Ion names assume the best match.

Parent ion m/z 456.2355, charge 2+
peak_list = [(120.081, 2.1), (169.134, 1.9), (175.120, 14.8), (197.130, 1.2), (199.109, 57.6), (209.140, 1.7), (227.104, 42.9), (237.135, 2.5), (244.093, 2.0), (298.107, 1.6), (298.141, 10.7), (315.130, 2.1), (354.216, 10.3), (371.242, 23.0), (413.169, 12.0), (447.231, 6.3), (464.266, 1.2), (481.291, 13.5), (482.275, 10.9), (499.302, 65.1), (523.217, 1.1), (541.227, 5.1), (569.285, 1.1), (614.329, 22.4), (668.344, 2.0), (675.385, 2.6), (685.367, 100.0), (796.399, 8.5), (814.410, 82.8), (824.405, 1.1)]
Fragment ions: y1 +R 175.120, y3 +PV 371.242, y4 +Q 499.302, y5 +D 614.329, y6 +A 685.367, y7 +E 814.410, b2 +PE 227.104, b3 +A 298.141, b4 +D 413.169, b5 +Q 541.227, y3-NH3 354.216, y4-H2O 481.291, y4-NH3 482.275, y6-NH3 668.344, y7-H2O 796.399, b5-H2O 523.217, a2 199.109, p-H2O 2+ 447.231, int. PV-CO 169.134, int. PV 197.130, int. DQ 244.093, int. ADQ 315.130
Top candidate: PEADQPVR, probability 0.99
Calculated mass: 910.4508 Da
Error: +6.1 ppm
Taxon: Homo sapiens
Residues the ladder does not order: P6-V7

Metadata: The biological source of the sample is Homo sapiens. Fragmentation was carried out by HCD.